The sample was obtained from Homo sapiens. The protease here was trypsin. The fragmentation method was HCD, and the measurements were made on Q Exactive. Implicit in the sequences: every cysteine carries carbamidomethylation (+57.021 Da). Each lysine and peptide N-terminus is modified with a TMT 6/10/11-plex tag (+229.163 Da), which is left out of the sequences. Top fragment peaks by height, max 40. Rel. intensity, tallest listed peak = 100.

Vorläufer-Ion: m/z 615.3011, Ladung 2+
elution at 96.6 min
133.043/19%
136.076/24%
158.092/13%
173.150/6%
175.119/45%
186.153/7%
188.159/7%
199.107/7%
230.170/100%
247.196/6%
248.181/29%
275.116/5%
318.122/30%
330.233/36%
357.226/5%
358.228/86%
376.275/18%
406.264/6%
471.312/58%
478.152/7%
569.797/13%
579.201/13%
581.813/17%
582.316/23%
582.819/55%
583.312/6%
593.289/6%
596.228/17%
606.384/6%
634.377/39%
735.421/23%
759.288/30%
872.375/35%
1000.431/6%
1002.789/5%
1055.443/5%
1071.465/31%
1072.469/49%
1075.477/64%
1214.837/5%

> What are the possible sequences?
QIYTCCR (high)

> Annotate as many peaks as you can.
133.04 [imm. C(cam)]; 136.08 [imm. Y]; 158.09 [y(1)-NH3]; 175.12 [y(1)]; 230.17 [intact tag]; 318.12 [y(2)-NH3]; 330.23 [a(1)]; 358.23 [b(1)]; 471.31 [b(2)]; 478.15 [y(3)-NH3]; 579.20 [y(4)-NH3]; 596.23 [y(4)]; 606.38 [a(3)]; 634.38 [b(3)]; 735.42 [b(4)]; 759.29 [y(5)]; 872.38 [y(6)]